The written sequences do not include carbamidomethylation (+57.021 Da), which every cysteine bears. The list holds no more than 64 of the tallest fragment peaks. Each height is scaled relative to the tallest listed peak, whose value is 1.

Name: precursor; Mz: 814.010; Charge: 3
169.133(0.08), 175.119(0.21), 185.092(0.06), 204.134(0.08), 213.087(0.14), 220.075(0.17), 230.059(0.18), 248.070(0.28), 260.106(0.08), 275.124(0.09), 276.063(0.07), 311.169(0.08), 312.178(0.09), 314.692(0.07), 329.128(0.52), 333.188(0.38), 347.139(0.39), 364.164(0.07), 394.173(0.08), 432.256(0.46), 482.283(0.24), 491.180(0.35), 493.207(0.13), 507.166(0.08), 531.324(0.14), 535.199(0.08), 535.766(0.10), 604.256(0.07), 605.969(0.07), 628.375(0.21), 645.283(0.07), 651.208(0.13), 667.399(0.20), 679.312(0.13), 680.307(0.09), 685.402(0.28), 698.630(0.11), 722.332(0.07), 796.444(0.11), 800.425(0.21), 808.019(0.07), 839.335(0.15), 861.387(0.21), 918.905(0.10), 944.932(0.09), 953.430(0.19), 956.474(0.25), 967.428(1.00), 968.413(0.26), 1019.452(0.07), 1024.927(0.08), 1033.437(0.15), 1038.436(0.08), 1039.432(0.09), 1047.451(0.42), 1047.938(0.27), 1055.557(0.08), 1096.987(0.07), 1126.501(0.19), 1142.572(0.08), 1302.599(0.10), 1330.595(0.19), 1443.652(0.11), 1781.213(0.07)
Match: CSVCPDYDLCS(fo)VCEGKGLHR (likely, 70%)
Neutral mass: 2439.008 Da
Labelled peaks:
m/z 967.428: y16++
m/z 329.128: b3-H2O+
m/z 1047.451: y17++
m/z 347.139: b3+
m/z 491.180: int PDYD
m/z 248.070: b2+
m/z 956.474: y8+
m/z 482.283: y4+
m/z 175.119: y1+
m/z 861.387: y14++
m/z 667.399: y6+
m/z 1330.595: y11+
m/z 230.059: b2-H2O+
m/z 220.075: a2+
m/z 213.087: int PD
m/z 698.630: y17+++
m/z 796.444: y7+
m/z 918.905: y15++
m/z 312.178: y2+
m/z 260.106: int VC
m/z 1038.436: y17-H2O++
m/z 507.166: b4+
m/z 1096.987: y18++
m/z 276.063: int CS(fo)
m/z 185.092: int PD-CO

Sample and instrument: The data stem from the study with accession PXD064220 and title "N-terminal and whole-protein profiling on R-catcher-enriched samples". Sample species: Homo sapiens. Sample details: material: cell line lysate, R-catcher-enriched proteins; treatment: R-catcher pull-down (N-terminal arginylation binder); extract: whole-protein tryptic digest, high-pH RPLC fractionated; fraction: high-pH fraction 10. The digesting enzyme was trypsin. Measured on Q Exactive (HCD).